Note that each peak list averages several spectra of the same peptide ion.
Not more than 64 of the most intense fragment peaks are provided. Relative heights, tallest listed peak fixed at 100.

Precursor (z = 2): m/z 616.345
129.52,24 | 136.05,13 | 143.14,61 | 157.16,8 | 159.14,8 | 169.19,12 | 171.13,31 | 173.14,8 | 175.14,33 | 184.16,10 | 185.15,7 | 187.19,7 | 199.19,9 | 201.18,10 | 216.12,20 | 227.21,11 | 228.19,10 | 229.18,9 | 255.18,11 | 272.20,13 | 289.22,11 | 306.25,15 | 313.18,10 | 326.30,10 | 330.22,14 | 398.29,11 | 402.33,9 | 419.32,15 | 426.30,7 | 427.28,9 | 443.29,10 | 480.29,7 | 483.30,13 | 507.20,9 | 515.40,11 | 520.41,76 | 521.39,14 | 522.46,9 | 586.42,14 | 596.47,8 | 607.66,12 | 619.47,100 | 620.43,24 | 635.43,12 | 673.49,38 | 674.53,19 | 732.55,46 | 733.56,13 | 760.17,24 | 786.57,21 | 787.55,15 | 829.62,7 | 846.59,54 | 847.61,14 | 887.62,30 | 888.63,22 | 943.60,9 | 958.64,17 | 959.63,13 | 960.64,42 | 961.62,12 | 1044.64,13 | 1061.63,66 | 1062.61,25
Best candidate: AVTNNLVTLMR
Confidence: almost certain, 99%
Intensity explained: 60%; Stretches of unproven order: A1-V2
Annotation:
a2	143.14
y1-H2O	157.16
b2	171.13
y1	175.14
b3	272.20
y2-NH3	289.22
y2	306.25
y3-NH3	402.33
y3	419.32
b5-NH3	483.30
y4	520.41
y4 M+1	521.39
b6-NH3	596.47
precursor-H2O++	607.66
y5	619.47
y5 M+1	620.43
y6	732.55
y6 M+1	733.56
y7-NH3	829.62
y7	846.59
y7 M+1	847.61
y8-NH3	943.60
y8	960.64
y8 M+1	961.62
y9-NH3	1044.64
y9	1061.63
y9 M+1	1062.61

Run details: The analysed material came from Zea mays. Fragmentation used: HCD. Fragment masses are of low resolution, good to about 0.5 m/z.